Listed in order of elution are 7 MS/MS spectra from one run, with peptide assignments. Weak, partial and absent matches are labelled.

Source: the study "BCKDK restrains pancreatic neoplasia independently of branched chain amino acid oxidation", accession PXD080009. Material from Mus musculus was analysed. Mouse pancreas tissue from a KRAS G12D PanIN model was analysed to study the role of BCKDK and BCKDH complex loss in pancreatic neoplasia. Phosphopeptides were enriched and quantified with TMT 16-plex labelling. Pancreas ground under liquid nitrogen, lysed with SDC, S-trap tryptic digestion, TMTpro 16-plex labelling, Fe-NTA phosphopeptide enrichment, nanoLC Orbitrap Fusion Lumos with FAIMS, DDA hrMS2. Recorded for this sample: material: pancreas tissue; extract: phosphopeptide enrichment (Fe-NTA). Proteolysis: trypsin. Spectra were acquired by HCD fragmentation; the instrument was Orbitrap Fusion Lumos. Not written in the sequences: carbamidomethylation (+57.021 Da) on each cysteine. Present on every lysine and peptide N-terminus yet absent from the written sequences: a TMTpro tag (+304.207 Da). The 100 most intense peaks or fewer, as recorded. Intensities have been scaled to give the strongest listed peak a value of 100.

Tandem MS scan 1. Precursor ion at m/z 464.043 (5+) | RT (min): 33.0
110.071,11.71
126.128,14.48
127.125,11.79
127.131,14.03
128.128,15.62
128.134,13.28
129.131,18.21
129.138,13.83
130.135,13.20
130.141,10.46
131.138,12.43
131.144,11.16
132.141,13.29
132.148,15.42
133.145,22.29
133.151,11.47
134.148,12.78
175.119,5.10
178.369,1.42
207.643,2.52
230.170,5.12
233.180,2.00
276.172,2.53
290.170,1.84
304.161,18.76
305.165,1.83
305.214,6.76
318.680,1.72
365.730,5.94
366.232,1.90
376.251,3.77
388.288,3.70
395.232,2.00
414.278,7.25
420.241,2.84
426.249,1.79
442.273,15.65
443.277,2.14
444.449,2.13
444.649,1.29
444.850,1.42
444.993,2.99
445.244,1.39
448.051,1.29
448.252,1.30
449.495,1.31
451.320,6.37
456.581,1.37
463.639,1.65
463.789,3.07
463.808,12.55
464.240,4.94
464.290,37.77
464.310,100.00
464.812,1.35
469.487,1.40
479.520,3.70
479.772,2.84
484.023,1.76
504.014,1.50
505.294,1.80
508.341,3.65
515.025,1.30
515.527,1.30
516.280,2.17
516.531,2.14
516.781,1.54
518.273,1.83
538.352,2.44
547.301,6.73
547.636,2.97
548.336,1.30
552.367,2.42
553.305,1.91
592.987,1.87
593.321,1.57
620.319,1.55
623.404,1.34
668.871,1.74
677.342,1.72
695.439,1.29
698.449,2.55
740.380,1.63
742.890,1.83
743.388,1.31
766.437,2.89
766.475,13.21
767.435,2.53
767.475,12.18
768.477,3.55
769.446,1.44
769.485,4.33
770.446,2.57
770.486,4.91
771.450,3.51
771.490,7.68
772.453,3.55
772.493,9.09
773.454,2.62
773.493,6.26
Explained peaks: 110.071 imm(H) | 126.128 tag reporter | 127.125 tag reporter | 127.131 tag reporter | 128.128 tag reporter | 128.134 tag reporter | 129.131 tag reporter | 129.138 tag reporter | 130.135 tag reporter | 130.141 tag reporter | 131.138 tag reporter | 131.144 tag reporter | 132.141 tag reporter | 132.148 tag reporter | 133.145 tag reporter | 133.151 tag reporter | 134.148 tag reporter | 175.119 y1 | 290.170 b2(2+) | 304.161 y2 | 305.165 y2 isotope | 305.214 tag ion | 318.680 b3(2+) | 395.232 b5(3+) | 414.278 a1 | 426.249 y4(2+) | 442.273 b1 | 443.277 b1 isotope | 444.449 p-98(5+) | 444.649 p-98(5+) isotope | 444.850 p-98(5+) 2nd isotope | 518.273 y6-98(2+)
Plausible peptides:
#1 HHGKDS(+79.97)DKDER	0.99
Order taken from the database: K4-D5, S6-D7, K8-D9

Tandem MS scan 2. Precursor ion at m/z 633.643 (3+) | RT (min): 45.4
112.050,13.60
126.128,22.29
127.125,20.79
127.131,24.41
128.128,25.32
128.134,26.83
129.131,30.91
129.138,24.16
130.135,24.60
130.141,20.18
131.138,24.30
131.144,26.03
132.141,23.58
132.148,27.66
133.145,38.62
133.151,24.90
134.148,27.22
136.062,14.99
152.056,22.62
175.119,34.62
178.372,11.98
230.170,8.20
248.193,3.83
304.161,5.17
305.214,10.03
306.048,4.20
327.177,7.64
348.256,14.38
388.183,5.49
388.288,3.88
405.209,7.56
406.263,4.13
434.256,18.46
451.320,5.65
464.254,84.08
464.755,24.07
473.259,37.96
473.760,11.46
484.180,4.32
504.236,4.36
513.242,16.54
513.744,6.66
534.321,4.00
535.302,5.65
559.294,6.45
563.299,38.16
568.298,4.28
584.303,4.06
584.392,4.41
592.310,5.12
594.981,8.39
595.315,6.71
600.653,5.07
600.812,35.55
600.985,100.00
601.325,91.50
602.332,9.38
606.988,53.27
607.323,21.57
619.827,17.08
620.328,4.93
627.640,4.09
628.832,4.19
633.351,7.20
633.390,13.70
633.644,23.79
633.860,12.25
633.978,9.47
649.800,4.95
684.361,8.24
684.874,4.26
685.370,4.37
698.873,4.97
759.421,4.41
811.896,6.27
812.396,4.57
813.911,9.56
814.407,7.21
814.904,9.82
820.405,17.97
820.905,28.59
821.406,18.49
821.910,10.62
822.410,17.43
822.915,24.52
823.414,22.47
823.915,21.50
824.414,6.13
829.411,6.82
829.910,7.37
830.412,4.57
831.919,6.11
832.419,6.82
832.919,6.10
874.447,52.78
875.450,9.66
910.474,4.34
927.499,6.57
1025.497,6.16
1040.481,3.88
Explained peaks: 126.128 tag reporter | 127.125 tag reporter | 127.131 tag reporter | 128.128 tag reporter | 128.134 tag reporter | 129.131 tag reporter | 129.138 tag reporter | 130.135 tag reporter | 130.141 tag reporter | 131.138 tag reporter | 131.144 tag reporter | 132.141 tag reporter | 132.148 tag reporter | 133.145 tag reporter | 133.151 tag reporter | 134.148 tag reporter | 175.119 y1 | 304.161 y2 | 305.214 tag ion | 388.183 y3-17 | 405.209 y3 | 406.263 a1 | 434.256 b1 | 464.254 y8-98(2+) | 464.755 y8-98(2+) isotope | 504.236 y8-18(2+) | 513.242 y8(2+) | 513.744 y8(2+) isotope | 535.302 a2 | 559.294 b7(2+) | 563.299 b2 | 584.303 y5-17 | 600.812 b8-98(2+) | 600.985 p-98(3+) | 619.827 y11-98(2+) | 620.328 y11-98(2+) isotope | 627.640 p-18(3+) | 633.644 p(3+) | 633.978 p(3+) isotope | 649.800 b8(2+) | 684.361 y6-98 | 685.370 y6-98 isotope | 698.873 b10-98(2+) | 759.421 b4 | 813.911 b12-98(2+) | 814.407 b12-98(2+) isotope | 814.904 b12-98(2+) 2nd isotope | 874.447 b5 | 875.450 b5 isotope | 927.499 y8-98
Plausible peptides:
#1 EEPVDSRT(+79.97)PVTER	0.95
Order taken from the database: P3-V4, S6-R7, P9-V10

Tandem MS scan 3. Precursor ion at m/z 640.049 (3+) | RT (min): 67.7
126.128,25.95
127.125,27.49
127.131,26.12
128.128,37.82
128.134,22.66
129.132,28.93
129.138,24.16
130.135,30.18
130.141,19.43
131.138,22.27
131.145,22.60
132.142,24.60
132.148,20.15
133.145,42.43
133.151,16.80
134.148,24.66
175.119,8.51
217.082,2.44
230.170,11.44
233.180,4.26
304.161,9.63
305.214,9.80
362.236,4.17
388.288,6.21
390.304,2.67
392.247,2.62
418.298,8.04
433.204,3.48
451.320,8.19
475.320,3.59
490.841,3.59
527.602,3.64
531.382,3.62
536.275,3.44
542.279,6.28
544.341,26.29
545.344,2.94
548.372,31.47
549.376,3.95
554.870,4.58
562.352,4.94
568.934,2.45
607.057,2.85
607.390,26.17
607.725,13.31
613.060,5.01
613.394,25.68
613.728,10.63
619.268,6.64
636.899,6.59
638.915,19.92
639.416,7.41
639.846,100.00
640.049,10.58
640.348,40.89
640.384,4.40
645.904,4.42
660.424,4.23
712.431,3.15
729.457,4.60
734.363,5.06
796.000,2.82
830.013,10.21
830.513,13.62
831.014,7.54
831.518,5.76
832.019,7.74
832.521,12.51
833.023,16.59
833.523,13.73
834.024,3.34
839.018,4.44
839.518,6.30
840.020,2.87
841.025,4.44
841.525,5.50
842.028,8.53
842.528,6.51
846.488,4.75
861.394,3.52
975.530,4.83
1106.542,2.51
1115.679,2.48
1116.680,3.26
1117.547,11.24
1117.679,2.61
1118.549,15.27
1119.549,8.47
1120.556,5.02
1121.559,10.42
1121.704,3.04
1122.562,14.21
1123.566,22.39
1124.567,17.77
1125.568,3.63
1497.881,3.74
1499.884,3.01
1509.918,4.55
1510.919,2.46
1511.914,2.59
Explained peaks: 126.128 tag reporter | 127.125 tag reporter | 127.131 tag reporter | 128.128 tag reporter | 128.134 tag reporter | 129.132 tag reporter | 129.138 tag reporter | 130.135 tag reporter | 130.141 tag reporter | 131.138 tag reporter | 131.145 tag reporter | 132.142 tag reporter | 132.148 tag reporter | 133.145 tag reporter | 133.151 tag reporter | 134.148 tag reporter | 305.214 tag ion | 362.236 b1 | 451.320 y1 | 475.320 b2 | 490.841 y3(2+) | 544.341 b3-98 | 545.344 b3-98 isotope | 548.372 y2 | 549.376 y2 isotope | 554.870 y4(2+) | 607.390 p-98(3+) | 607.725 p-98(3+) isotope | 636.899 b7-98(2+) | 640.049 p(3+) | 640.384 p(3+) isotope | 712.431 b5-98 | 729.457 int. PAQK
Plausible peptides:
#1 GLS(+79.97)PAQKPK	0.99
Order taken from the database: S3-A5
Likely also present: LLEGEEER, charge 2, m/z 639.85; its peaks: 175.119 y1 | 304.161 y2 | 433.204 y3 | 531.382 b2 | 619.268 y5 | 660.424 b3 | 846.488 b5 | 861.394 y7 | 975.530 b6

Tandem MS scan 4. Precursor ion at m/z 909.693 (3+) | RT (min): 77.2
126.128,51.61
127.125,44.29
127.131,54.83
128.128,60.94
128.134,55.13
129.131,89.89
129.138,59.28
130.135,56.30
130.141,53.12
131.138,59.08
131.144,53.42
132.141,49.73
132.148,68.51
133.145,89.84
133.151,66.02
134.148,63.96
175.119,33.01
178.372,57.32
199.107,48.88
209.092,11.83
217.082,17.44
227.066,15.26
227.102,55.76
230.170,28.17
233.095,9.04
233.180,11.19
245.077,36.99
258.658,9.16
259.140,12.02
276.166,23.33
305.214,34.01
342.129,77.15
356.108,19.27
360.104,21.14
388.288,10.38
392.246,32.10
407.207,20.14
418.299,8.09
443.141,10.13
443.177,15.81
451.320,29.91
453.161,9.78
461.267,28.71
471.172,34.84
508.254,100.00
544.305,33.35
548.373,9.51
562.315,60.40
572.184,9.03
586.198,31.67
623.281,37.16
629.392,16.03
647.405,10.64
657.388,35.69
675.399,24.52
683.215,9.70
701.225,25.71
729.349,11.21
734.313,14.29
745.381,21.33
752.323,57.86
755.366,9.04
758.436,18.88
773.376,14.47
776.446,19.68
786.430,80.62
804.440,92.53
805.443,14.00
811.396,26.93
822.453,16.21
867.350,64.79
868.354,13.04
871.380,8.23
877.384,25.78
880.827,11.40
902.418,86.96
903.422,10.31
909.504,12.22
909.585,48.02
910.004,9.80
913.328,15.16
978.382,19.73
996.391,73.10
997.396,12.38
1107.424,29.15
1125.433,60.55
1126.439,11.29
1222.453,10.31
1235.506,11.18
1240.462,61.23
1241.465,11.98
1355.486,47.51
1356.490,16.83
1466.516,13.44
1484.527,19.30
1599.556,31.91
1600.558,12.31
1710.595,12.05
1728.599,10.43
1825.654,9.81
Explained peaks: 126.128 tag reporter | 127.125 tag reporter | 127.131 tag reporter | 128.128 tag reporter | 128.134 tag reporter | 129.131 tag reporter | 129.138 tag reporter | 130.135 tag reporter | 130.141 tag reporter | 131.138 tag reporter | 131.144 tag reporter | 132.141 tag reporter | 132.148 tag reporter | 133.145 tag reporter | 133.151 tag reporter | 134.148 tag reporter | 175.119 y1 | 199.107 int. EP-28 | 209.092 int. EP-18 | 217.082 int. DT | 227.066 int. ED-18 | 227.102 int. EP | 233.095 int. TM | 245.077 int. ED | 259.140 y2-17 | 276.166 y2 | 305.214 tag ion | 342.129 int. PED | 360.104 int. DED | 392.246 b1 | 407.207 y3 | 461.267 b2-98 | 471.172 int. EPED | 508.254 y4 | 562.315 b3-98 | 586.198 int. PEDED | 623.281 y5 | 675.399 b4-98 | 701.225 int. PEDEDD | 734.313 y6-18 | 745.381 a4 | 752.323 y6 | 755.366 b4-18 | 773.376 b4 | 804.440 b5-98 | 805.443 b5-98 isotope | 867.350 y7 | 868.354 y7 isotope | 902.418 b5 | 903.422 b5 isotope | 913.328 y15(2+) | 978.382 y8-18 | 996.391 y8 | 997.396 y8 isotope | 1107.424 y9-18 | 1125.433 y9 | 1126.439 y9 isotope | 1222.453 y10-18 | 1240.462 y10 | 1241.465 y10 isotope | 1355.486 y11 | 1356.490 y11 isotope | 1466.516 y12-18 | 1484.527 y12 | 1599.556 y13 | 1600.558 y13 isotope | 1710.595 y14-18 | 1728.599 y14 | 1825.654 y15
Plausible peptides:
#1 SS(+79.97)TLEPEDEDDEEDEDTMTR	0.95
Order taken from the database: S2-L4

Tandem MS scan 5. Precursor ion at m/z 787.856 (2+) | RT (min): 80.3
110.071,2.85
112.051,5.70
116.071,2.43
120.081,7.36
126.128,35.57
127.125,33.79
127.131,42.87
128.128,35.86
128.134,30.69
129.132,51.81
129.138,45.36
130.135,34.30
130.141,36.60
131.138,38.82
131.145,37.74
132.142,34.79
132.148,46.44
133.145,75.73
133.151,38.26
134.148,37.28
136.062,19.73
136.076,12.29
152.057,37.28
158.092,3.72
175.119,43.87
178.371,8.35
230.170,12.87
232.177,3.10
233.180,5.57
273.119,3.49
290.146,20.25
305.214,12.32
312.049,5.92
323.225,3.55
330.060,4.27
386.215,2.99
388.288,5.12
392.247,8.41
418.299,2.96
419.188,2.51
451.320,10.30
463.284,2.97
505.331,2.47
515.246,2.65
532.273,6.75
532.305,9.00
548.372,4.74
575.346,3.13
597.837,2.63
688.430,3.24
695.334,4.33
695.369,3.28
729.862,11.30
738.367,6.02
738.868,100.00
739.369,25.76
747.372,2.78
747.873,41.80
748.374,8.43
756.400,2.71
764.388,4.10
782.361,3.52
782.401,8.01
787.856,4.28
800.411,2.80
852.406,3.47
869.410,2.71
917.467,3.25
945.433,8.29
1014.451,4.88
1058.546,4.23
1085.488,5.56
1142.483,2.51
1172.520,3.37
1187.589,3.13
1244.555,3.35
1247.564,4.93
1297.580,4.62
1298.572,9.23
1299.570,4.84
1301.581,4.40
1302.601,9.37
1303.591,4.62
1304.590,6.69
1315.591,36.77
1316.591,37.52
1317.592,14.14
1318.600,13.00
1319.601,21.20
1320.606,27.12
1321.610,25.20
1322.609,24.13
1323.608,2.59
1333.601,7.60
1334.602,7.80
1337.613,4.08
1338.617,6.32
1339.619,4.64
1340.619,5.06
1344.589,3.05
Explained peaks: 126.128 tag reporter | 127.125 tag reporter | 127.131 tag reporter | 128.128 tag reporter | 128.134 tag reporter | 129.132 tag reporter | 129.138 tag reporter | 130.135 tag reporter | 130.141 tag reporter | 131.138 tag reporter | 131.145 tag reporter | 132.142 tag reporter | 132.148 tag reporter | 133.145 tag reporter | 133.151 tag reporter | 134.148 tag reporter | 136.076 imm(Y) | 158.092 y1-17 | 175.119 y1 | 273.119 y2-17 | 290.146 y2 | 305.214 tag ion | 392.247 b1 | 419.188 y3 | 463.284 b2 | 515.246 y4-17 | 532.273 y4 | 532.305 b3-98 | 695.334 y5 | 695.369 b4-98 | 738.868 p-98(2+) | 739.369 p-98(2+) isotope | 782.361 y6 | 782.401 b5-98 | 787.856 p(2+) | 945.433 y7 | 1014.451 y8-98 | 1058.546 b7-98 | 1085.488 y9-98 | 1187.589 b8-98
Plausible peptides:
#1 SAS(+79.97)YSYLEDR	0.99
Order taken from the database: none

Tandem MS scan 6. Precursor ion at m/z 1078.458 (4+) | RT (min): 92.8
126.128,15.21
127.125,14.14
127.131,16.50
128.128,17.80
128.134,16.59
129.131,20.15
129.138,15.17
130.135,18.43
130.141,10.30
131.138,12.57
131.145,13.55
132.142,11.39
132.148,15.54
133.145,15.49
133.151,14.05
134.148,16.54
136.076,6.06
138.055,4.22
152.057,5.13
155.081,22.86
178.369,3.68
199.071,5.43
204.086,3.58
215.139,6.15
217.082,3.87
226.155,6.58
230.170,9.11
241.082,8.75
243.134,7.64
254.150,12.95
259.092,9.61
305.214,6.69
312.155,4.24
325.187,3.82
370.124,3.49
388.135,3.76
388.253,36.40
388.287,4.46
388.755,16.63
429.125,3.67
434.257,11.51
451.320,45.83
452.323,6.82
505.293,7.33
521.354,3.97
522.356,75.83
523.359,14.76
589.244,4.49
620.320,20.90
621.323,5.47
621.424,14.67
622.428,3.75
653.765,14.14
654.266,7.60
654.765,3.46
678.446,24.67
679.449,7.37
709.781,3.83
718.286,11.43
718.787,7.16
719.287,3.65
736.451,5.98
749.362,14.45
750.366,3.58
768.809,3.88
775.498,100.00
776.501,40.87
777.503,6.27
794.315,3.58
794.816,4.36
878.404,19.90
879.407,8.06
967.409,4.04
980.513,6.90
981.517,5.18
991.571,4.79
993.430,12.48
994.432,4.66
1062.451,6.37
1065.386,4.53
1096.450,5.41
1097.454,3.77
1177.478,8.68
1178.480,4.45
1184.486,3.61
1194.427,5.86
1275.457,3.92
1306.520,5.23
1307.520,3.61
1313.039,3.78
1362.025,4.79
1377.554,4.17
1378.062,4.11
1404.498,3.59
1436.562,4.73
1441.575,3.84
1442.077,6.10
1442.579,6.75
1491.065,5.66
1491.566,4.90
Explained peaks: 126.128 tag reporter | 127.125 tag reporter | 127.131 tag reporter | 128.128 tag reporter | 128.134 tag reporter | 129.131 tag reporter | 129.138 tag reporter | 130.135 tag reporter | 130.141 tag reporter | 131.138 tag reporter | 131.145 tag reporter | 132.142 tag reporter | 132.148 tag reporter | 133.145 tag reporter | 133.151 tag reporter | 134.148 tag reporter | 136.076 imm(Y) | 155.081 int. PG | 199.071 int. ES-18 | 215.139 int. EL-28 | 217.082 int. ES | 241.082 int. EE-18 | 243.134 int. EL | 254.150 int. PGV | 259.092 int. EE | 305.214 tag ion | 325.187 int. PGVA | 370.124 int. EEE-18 | 388.135 int. EEE | 388.253 y5(2+) | 388.755 y5(2+) isotope | 434.257 b1 | 451.320 y1 | 452.323 y1 isotope | 505.293 b2 | 522.356 y2 | 523.359 y2 isotope | 620.320 b3 | 621.323 b3 isotope | 621.424 y3 | 622.428 y3 isotope | 678.446 y4 | 679.449 y4 isotope | 749.362 b4 | 750.366 b4 isotope | 775.498 y5 | 776.501 y5 isotope | 777.503 y5 2nd isotope | 878.404 b5 | 879.407 b5 isotope | 991.571 y7 | 993.430 b6 | 994.432 b6 isotope | 1062.451 b7-98 | 1177.478 b8-98 | 1178.480 b8-98 isotope | 1275.457 b8 | 1306.520 b9-98 | 1307.520 b9-98 isotope | 1404.498 b9
Plausible peptides:
#1 EADEEDS(+79.97)DEETSYPERS(+79.97)EQEEELESEPGVAK	0.40
#2 EADEEDS(+79.97)DEETS(+79.97)YPERSEQEEELESEPGVAK	0.30
#3 EADEEDS(+79.97)DEETSY(+79.97)PERSEQEEELESEPGVAK	0.25
#4 EADEEDS(+79.97)DEET(+79.97)SYPERSEQEEELESEPGVAK	0.05

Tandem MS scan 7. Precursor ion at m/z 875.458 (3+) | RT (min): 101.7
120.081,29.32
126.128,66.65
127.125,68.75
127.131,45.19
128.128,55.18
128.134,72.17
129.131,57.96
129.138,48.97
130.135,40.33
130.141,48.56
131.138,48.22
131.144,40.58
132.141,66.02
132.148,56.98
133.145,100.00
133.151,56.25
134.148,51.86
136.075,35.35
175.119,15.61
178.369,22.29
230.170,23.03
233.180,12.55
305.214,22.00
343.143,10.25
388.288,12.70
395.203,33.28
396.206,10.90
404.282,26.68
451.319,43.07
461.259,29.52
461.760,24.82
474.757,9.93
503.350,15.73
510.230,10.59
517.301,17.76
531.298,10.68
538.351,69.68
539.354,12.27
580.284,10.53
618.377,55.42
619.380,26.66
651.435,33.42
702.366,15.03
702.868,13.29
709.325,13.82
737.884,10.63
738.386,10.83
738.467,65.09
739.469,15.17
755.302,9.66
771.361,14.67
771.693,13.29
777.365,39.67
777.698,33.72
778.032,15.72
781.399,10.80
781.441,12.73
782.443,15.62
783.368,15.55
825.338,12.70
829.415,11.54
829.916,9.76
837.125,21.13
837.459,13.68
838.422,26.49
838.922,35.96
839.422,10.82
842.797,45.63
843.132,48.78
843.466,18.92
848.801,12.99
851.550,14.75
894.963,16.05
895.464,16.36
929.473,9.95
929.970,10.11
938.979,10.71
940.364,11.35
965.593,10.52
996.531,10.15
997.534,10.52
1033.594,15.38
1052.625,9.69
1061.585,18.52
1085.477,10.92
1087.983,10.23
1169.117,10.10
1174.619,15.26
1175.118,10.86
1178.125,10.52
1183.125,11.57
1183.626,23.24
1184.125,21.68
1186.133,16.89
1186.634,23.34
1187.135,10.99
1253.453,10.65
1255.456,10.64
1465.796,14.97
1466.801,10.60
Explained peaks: 126.128 tag reporter | 127.125 tag reporter | 127.131 tag reporter | 128.128 tag reporter | 128.134 tag reporter | 129.131 tag reporter | 129.138 tag reporter | 130.135 tag reporter | 130.141 tag reporter | 131.138 tag reporter | 131.144 tag reporter | 132.141 tag reporter | 132.148 tag reporter | 133.145 tag reporter | 133.151 tag reporter | 134.148 tag reporter | 305.214 tag ion | 343.143 int. PMN | 451.319 y1 | 474.757 b6-98(2+) | 531.298 b7-98(2+) | 538.351 y2 | 539.354 y2 isotope | 580.284 b7(2+) | 651.435 y3 | 702.366 b10-98(2+) | 702.868 b10-98(2+) isotope | 737.884 b11-98(2+) | 738.386 b11-98(2+) isotope | 738.467 y4 | 739.469 y4 isotope | 781.399 b12-98(2+) | 838.422 b13-98(2+) | 838.922 b13-98(2+) isotope | 839.422 b13-98(2+) 2nd isotope | 842.797 p-98(3+) | 843.132 p-98(3+) isotope | 843.466 p-98(3+) 2nd isotope | 851.550 y5 | 894.963 b14-98(2+) | 895.464 b14-98(2+) isotope | 965.593 y6 | 1052.625 y7 | 1061.585 b7-98 | 1465.796 y11 | 1466.801 y11 isotope
Plausible peptides:
#1 TSSRET(+79.97)IPMNASNLSLSK	0.35
#2 TSS(+79.97)RETIPMNASNLSLSK	0.30
#3 TS(+79.97)SRETIPMNASNLSLSK	0.30